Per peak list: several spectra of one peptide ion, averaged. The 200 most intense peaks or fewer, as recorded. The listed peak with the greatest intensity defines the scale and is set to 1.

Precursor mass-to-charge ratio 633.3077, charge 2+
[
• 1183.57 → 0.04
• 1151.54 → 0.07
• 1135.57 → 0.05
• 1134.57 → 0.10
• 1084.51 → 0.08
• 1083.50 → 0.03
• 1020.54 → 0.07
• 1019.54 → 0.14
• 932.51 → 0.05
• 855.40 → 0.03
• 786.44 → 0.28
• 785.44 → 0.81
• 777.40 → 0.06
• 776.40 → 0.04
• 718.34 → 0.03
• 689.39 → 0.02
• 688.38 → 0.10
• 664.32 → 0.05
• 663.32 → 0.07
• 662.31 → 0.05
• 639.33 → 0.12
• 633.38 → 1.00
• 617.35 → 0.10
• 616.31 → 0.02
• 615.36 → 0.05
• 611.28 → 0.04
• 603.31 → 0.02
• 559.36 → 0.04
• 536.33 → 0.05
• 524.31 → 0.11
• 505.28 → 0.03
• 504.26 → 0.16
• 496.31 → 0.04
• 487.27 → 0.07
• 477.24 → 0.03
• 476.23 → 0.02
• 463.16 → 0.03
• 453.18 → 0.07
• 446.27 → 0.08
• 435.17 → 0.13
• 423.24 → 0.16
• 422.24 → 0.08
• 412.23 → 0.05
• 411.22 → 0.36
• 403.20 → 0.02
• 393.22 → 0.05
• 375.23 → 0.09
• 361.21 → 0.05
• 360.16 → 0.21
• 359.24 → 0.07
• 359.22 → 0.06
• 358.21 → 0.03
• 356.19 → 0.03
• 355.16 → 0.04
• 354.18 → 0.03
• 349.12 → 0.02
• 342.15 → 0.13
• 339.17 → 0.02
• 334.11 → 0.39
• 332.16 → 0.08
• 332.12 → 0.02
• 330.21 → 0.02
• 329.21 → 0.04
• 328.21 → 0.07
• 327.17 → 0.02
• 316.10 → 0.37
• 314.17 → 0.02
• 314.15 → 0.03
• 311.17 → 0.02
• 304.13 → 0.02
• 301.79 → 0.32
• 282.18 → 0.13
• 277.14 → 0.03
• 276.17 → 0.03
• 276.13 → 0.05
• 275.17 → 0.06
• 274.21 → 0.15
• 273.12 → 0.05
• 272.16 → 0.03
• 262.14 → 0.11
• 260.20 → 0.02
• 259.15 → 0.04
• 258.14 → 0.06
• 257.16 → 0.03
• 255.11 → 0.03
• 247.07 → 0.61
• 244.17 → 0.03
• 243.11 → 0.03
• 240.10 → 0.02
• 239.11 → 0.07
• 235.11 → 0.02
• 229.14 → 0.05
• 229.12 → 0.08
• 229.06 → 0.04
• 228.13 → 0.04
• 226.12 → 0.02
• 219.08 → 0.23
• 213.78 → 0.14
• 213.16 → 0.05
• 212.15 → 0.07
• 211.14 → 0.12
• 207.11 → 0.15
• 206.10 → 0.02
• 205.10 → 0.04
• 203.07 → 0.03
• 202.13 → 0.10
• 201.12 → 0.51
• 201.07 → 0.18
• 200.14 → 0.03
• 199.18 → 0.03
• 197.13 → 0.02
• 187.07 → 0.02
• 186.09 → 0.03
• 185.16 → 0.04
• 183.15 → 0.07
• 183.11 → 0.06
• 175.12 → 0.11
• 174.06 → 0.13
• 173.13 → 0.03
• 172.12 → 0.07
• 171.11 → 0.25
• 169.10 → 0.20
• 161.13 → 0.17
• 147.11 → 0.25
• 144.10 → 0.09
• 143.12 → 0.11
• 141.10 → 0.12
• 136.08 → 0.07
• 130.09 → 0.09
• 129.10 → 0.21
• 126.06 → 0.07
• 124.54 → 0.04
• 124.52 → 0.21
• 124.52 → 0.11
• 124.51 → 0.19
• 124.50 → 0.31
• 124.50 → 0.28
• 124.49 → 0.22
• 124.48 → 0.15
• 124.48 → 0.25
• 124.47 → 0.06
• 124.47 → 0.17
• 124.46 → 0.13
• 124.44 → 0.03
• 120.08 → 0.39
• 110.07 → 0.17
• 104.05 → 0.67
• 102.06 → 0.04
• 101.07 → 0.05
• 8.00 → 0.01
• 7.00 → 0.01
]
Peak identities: y(7) at 785.44; M immonium at 104.05; b(2) at 247.07; b(3) at 334.11; F immonium at 120.08; b(3)-H2O at 316.10; int PAIE at 411.22; y(7) 13C at 786.44; y(1) at 147.11; a(2) at 219.08; y(1)-H2O at 129.10; y(4) at 504.26; y(9) at 1019.54; int PAI at 282.18; int PAIEID at 639.33; y(2) at 262.14; int PAIEI at 524.31; y(6) at 688.38; y(10) at 1134.57; y(5) at 617.35; y(3) at 375.23; y(1)-NH3 at 130.09; int SFP at 332.16; y(9) 13C at 1020.54; int PAIE 13C at 412.23; y(7) 2+ at 393.22; y(10) 13C at 1135.57; y(8) at 932.51; E immonium at 102.06; b(2)-H2O at 229.06; int SFP-H2O at 314.15; b(4)-H2O at 463.16; int AIE at 314.17; y(6) 13C at 689.39; int SFPA at 403.20
Putative peptide: MDSFPAIEIDK
Certainty: 99%
Explained intensity: 39%
Bonds covered: 10 of 10
From protein: Lipopolysaccharide 1,2-glucosyltransferase (waaJ, P27129)
Protein positions: 1-11
Residues the ladder does not order: none

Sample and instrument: Sample from Escherichia coli. MS2 fragmentation method: HCD.